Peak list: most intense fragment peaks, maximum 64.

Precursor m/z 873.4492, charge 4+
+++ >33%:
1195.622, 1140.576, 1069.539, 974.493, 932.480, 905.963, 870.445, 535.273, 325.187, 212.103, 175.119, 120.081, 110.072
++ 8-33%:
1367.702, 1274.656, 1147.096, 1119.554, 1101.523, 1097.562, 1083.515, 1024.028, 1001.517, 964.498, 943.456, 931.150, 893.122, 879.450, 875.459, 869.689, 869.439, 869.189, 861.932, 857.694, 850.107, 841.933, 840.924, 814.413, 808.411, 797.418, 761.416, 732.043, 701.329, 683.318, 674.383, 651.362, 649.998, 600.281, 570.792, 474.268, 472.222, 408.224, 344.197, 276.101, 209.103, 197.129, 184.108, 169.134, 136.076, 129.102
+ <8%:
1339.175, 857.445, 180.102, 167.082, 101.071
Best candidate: PNLM(+15.99)QTLEGTPVFVHAGPFANIAHGNSSIIADR
P(correct): 0.99
Close rivals: none in contention
Formula: C154H240N44O47S; Theoretical neutral mass: 3489.7463 Da; Protein: C-1-tetrahydrofolate synthase, cytoplasmic (MTHFD1, P11586)
Identified fragments: imm. Q = 101.071 | imm. H = 110.072 | imm. F = 120.081 | PV-CO internal = 169.134 | y(1) = 175.119 | a(2) = 184.108 | PV internal = 197.129 | HA internal = 209.103 | b(2) = 212.103 | M(+15.99)Q internal = 276.101 | b(3) = 325.187 | PVF internal = 344.197 | b(4)-CH4SO = 408.224 | b(4) = 472.222 | y(4) = 474.268 | y(10)++ = 535.273 | y(11)++ = 570.792 | b(5) = 600.281 | y(19)+++ = 649.998 | PVFVHA internal = 651.362 | y(6) = 674.383 | b(6)-H2O = 683.318 | b(6) = 701.329 | y(21)+++ = 732.043 | y(7) = 761.416 | y(23)+++ = 797.418 | b(7) = 814.413 | b(15)++ = 840.924 | y(16)++ = 841.933 | y(25)+++ = 850.107 | y(8)-H2O = 857.445 | y(17)-NH3++ = 861.932 | parent-NH3++++ = 869.189 | parent-NH3++++ M+1 = 869.439 | parent-NH3++++ M+2 = 869.689 | y(17)++ = 870.445 | y(8) = 875.459 | y(26)+++ = 893.122 | y(18)++ = 905.963 | y(9) = 932.480 | b(8) = 943.456 | y(28)+++ = 964.498 | y(19)++ = 974.493 | y(20)++ = 1024.028 | y(10) = 1069.539 | b(10)-H2O = 1083.515 | y(21)++ = 1097.562 | b(10) = 1101.523 | b(21)++ = 1119.554 | y(11) = 1140.576 | y(22)++ = 1147.096 | y(23)++ = 1195.622 | y(25)++ = 1274.656 | y(26)++ = 1339.175 | y(13) = 1367.702

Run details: Sampled organism(s): Homo sapiens. The sample: strain: HEK293; material: cells; fraction: 08. Cleavage enzyme: trypsin. Fragmentation used: HCD.